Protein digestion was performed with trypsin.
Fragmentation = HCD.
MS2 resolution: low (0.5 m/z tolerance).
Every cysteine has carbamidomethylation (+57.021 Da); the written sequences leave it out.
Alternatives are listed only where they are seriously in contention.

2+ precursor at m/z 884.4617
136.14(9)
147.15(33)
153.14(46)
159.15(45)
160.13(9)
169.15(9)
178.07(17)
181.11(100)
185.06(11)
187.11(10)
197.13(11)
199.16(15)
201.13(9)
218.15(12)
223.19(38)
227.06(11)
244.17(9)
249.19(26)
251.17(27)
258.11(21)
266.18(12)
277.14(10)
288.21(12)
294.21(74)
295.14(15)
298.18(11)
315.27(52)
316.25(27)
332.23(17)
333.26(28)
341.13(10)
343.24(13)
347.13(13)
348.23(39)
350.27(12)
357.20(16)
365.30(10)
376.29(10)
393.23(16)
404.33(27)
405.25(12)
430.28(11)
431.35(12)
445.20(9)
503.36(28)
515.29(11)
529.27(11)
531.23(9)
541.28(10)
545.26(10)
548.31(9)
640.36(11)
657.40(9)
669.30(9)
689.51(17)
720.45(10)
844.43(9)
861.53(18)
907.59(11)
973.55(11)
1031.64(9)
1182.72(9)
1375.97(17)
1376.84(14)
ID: (+43.01)-HIVSEQGITAWVAWK
Assignment confidence: 85%
PTMs: carbamylation on the N-terminus | Chemical formula: C82H122N22O22 | Monoisotopic mass: 1766.9104 Da | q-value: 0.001 | Residues the ladder does not order: S4-Q6, G7-I8, T9-A10
Annotated peaks: 181.11 is b1; 294.21 is b2; 315.27 is y2-H2O; 153.14 is a1; 159.15 is imm(W); 147.15 is y1; 333.26 is y2; 503.36 is y4; 404.33 is y3; 861.53 is y7; 689.51 is y5; 393.23 is b3; 266.18 is a2; 431.35 is y7²⁺; 907.59 is b8; 720.45 is b6-NH3; 365.30 is a3; 1031.64 is y9